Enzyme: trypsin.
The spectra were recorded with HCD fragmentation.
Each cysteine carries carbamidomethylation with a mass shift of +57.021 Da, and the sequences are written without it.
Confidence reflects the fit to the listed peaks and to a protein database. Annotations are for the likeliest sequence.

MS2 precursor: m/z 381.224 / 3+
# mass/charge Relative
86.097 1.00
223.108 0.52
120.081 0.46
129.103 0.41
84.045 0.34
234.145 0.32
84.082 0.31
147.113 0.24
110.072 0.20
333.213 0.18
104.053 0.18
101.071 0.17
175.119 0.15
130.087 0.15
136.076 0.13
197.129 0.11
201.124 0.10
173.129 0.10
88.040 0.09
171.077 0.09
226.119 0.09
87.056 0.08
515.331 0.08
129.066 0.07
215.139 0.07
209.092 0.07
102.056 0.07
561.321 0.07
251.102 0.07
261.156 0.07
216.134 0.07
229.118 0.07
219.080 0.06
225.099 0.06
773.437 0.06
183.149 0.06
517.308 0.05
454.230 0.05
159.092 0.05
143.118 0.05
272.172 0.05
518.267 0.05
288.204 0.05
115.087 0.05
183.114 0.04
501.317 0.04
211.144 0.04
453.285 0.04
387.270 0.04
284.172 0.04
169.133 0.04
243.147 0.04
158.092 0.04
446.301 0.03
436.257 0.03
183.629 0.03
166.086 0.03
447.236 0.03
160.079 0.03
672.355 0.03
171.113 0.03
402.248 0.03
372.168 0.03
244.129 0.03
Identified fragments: y1 at 147.11; y2 at 234.15; y3 at 333.21; y4 at 446.30; y5 at 561.32; b2 at 243.15; b4 at 453.29; y1-H2O at 129.10; y1-NH3 at 130.09; y2-H2O at 216.13; y4-NH3^2+ at 215.14; y6-NH3 at 672.36; b2-NH3 at 226.12; b4-NH3 at 436.26; a1 at 87.06; int PLQD at 454.23; immonium Q-NH3 at 84.05; immonium K-NH3 at 84.08; immonium L/I at 86.10; immonium D at 88.04; immonium Q at 101.07
Leading candidate: NKPLQDIVSK
Probability correct: 99%
Modifications: none; Calculated mass: 1140.6503 Da; Matched intensity: 51%; Bonds covered: 7 of 9; Neutral mass: 1140.650 Da